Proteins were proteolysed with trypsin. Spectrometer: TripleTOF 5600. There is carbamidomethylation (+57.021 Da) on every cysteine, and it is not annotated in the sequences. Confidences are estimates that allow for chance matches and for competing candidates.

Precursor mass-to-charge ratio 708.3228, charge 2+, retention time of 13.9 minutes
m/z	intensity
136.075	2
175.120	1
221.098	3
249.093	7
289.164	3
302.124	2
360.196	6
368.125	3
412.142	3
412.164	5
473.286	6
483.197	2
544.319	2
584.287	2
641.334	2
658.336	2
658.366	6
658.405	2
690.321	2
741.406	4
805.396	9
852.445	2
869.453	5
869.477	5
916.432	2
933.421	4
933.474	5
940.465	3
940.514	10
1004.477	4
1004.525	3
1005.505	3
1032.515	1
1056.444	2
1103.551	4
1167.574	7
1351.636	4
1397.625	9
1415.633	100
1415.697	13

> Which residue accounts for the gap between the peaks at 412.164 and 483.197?
gap=71.033; residue=alanine (A); residue mass=71.037

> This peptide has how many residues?
Residue count: 12.

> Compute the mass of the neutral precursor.
Neutral mass: 1414.631 Da; formula: (m/z − 1.00728) × 2.

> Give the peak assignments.
- Imm-Y, 136.075
- y1, 175.120
- a2, 221.098
- b2, 249.093
- y2, 289.164
- y3, 360.196
- b3, 412.164
- y4, 473.286
- b4, 483.197
- y5, 544.319
- y10(2+), 584.287
- y6-NH3, 641.334
- y6, 658.366
- y7-CH4SO, 741.406
- y7, 805.396
- y8-NH3, 916.432
- y8, 933.474
- y9, 1004.477
- b9, 1056.444
- y10, 1167.574

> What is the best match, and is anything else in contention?
  M[Oxidation]TYAQM[Oxidation]NALANR, very high

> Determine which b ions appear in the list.
b2, b3, b4 and b9.

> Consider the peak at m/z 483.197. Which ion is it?
The m/z 483.197 peak is b4, meaning the first 4 residues (MTYA), charge 1+.

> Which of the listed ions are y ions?
y1, y2, y3, y4, y5, y6, y7, y8, y9 and y10.